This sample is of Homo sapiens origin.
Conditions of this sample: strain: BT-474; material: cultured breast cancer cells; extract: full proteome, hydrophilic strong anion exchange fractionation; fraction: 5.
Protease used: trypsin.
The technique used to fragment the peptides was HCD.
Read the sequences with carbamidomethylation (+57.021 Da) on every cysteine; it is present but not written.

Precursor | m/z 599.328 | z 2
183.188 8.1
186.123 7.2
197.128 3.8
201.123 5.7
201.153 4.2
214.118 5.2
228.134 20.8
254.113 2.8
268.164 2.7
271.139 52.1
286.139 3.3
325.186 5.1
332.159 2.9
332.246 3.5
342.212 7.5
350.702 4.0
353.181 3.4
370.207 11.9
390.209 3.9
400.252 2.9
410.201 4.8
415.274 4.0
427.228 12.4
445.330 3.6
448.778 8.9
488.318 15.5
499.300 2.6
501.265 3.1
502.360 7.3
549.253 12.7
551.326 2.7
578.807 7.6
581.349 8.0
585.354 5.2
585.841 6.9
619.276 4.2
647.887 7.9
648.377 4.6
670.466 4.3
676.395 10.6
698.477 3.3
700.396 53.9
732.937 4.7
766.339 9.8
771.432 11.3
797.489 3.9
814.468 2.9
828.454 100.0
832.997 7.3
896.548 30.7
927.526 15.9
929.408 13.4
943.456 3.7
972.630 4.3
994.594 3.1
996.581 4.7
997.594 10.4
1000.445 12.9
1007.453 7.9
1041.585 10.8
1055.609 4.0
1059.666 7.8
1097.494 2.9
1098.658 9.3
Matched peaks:
* 488.318 = y_4
* 700.396 = y_6 +PD
* 350.702 = y_6++
* 771.432 = y_7 +A
* 828.454 = y_8 +G
* 927.526 = y_9 +V
* 271.139 = b_2 +[Carbamyl]-LN
* 370.207 = b_3 +V
* 427.228 = b_4 +G
* 254.113 = b_2-NH3
* 353.181 = b_3-NH3
* 410.201 = b_4-NH3
* 342.212 = a_3
* 186.123 = int(NV-CO)
* 201.123 = int(VT)
* 214.118 = int(NV)
* 228.134 = int(VGA)
* 325.186 = int(VGAP)
Rank 1: [Carbamyl]-LNVGAPDVTLR
Match probability: 0.90
Mods: carbamylation on the N-terminus | Calculated monoisotopic mass: 1196.6513 Da | Cleavages seen: 5 of 10 | Protein: Neuroblast differentiation-associated protein AHNAK (AHNAK, Q09666) | Position in protein: 5356-5366 | Species: Homo sapiens | Precursor neutral mass: 1196.641 Da | Order not shown by the fragments: L1-N2, P6-D7, V8-R11